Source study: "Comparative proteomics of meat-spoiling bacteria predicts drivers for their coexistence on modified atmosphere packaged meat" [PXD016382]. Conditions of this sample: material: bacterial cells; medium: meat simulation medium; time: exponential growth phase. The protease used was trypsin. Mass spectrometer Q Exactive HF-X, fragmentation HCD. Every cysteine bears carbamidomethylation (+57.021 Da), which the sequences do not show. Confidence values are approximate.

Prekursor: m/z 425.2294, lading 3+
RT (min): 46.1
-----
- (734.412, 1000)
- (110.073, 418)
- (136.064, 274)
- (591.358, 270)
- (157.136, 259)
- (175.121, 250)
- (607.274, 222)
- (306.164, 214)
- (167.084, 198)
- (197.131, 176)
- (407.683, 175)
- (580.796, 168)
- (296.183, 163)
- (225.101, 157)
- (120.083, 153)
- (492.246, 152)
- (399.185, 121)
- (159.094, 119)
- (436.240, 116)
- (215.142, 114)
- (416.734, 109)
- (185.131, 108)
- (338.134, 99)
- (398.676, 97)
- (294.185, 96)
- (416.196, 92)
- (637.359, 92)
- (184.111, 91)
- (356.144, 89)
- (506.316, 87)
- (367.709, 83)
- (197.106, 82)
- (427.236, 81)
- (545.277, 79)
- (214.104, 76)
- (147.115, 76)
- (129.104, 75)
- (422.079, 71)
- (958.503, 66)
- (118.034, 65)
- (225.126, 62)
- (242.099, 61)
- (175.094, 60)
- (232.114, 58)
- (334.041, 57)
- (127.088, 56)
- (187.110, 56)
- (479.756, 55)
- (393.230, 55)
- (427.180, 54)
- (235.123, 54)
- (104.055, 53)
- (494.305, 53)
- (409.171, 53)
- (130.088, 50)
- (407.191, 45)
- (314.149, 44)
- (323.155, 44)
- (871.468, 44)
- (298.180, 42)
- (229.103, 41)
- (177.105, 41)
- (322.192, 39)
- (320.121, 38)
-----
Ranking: {"LAMSHPMIAFR": "99%"}
Elemental formula: C57H92N16O13S2
Mass error: +15.1 ppm
Bond coverage: 10 of 10
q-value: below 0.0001
From protein: DNA mismatch repair protein MutL (mutL, A0AAW8R8T0)
Protein positions: 177-187
Organism: Carnobacterium divergens
Labelled peaks:
- imm. M, 104.06
- imm. H, 110.07
- imm. F, 120.08
- a2, 157.14
- y1, 175.12
- b2, 185.13
- internal SH-CO, 197.11
- internal SH, 225.10
- internal PM, 229.10
- internal HP, 235.12
- y2, 322.19
- internal MSH-H2O, 338.13
- internal MSH, 356.14
- y6^2, 367.71
- y3, 393.23
- internal AMSH, 427.18
- y7^2, 436.24
- y8^2, 479.76
- y4, 506.32
- y9^2, 545.28
- y10^2, 580.80
- y5, 637.36
- y6, 734.41
- y7, 871.47
- y8, 958.50